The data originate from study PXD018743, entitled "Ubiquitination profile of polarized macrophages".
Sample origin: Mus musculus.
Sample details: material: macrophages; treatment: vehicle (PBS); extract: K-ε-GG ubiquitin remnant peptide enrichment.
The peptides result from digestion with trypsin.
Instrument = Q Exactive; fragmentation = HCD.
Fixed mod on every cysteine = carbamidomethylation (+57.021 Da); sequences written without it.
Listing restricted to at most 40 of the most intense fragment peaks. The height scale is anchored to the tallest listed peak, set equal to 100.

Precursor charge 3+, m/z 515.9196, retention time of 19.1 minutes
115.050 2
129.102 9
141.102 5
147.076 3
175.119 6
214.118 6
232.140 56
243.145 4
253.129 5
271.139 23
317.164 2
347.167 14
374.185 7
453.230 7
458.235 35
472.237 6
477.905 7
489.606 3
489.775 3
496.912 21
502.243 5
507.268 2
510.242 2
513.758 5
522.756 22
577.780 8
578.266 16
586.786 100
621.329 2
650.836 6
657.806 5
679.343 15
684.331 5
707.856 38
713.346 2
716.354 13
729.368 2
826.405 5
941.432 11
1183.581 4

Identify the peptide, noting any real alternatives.
MK[+114.0429]QEPVRTDDGR
Conf.: 0.99

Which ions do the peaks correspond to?
y1 175.119; y2 232.140; y3 347.167; b2 374.185; y8(2+) 458.235; y11(3+) 472.237; b3 502.243; prec-17(3+) 510.242; y9(2+) 522.756; y10-18(2+) 577.780; y10(2+) 586.786; b10(2+) 657.806; int. PVRTDD 684.331; y11(2+) 707.856